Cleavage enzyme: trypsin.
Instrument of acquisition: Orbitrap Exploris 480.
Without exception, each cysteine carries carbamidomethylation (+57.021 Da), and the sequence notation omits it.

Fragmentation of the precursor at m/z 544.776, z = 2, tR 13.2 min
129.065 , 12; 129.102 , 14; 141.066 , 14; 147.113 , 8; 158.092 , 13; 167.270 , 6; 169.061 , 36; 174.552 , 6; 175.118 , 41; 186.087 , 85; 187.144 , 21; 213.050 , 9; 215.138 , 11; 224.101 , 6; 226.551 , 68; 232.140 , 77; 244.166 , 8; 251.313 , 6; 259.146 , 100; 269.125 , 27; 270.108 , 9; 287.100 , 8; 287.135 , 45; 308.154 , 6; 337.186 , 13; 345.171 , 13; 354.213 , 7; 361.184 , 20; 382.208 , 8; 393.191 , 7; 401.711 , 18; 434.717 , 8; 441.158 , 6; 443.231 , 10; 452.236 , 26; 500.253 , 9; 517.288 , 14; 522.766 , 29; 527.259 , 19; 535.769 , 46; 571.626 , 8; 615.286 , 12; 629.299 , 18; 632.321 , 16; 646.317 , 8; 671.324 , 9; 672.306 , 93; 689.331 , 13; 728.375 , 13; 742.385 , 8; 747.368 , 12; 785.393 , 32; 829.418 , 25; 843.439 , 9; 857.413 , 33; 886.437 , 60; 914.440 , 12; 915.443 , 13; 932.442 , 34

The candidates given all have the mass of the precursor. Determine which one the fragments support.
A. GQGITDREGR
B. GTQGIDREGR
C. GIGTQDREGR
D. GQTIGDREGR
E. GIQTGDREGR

The peptide is GQTIGDREGR (D).

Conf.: secure, 99%
Ions assigned: 158.092 a2; 169.061 b2-NH3; 175.118 y1; 186.087 b2; 187.144 int. TI-CO; 215.138 int. TI; 232.140 y2; 269.125 b3-H2O; 270.108 b3-NH3; 287.135 b3; 345.171 y6²⁺; 361.184 y3; 382.208 b4-H2O; 401.711 y7²⁺; 443.231 y8-H2O²⁺; 452.236 y8²⁺; 500.253 y4-NH3; 517.288 y4; 535.769 precursor-H2O²⁺; 615.286 y5-NH3; 632.321 y5; 671.324 y6-H2O; 672.306 y6-NH3; 689.331 y6; 728.375 b7; 785.393 y7-NH3; 829.418 a8; 857.413 b8; 886.437 y8-NH3; 914.440 b9; 915.443 b9 13C